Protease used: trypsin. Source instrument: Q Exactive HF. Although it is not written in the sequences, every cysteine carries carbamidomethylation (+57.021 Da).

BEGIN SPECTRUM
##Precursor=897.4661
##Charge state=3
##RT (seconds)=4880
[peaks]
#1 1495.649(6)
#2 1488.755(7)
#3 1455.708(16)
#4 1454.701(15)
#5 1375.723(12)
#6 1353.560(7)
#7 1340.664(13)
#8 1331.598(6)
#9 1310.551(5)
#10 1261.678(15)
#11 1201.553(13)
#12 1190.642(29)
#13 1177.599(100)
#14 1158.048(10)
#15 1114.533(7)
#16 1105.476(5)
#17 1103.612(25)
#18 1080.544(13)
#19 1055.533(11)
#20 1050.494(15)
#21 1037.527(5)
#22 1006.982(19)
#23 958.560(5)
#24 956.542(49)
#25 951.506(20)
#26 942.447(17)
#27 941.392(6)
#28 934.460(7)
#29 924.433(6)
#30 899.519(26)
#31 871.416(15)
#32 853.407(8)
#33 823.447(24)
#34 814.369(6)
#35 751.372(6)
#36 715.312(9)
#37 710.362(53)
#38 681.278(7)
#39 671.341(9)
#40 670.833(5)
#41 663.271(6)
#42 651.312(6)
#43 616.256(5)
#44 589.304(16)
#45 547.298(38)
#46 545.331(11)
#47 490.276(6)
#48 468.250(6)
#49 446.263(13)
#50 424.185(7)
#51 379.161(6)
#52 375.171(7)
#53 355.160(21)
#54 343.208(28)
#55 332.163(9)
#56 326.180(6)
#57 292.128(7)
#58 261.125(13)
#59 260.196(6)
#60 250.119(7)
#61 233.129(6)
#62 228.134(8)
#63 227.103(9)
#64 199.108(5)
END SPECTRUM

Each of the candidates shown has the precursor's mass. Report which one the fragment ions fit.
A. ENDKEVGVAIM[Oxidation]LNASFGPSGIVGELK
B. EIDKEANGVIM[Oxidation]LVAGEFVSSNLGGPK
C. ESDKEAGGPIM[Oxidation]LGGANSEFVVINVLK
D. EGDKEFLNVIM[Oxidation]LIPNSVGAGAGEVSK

Chosen: A (ENDKEVGVAIM[Oxidation]LNASFGPSGIVGELK).

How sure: 99%
Matched peaks:
260.20: y2
446.26: y4
545.33: y5
899.52: y9
956.54: y10
1103.61: y11
1190.64: y12
1261.68: y13
1375.72: y14
616.26: b5
871.42: b8
942.45: b9
1055.53: b10
951.51: y19-NH3^2
853.41: b8-H2O
924.43: b9-H2O
1037.53: b10-H2O
1114.53: b22-NH3^2
228.13: internal GVA
292.13: internal SFG
332.16: internal AIM[Oxidation]
375.17: internal M[Oxidation]LN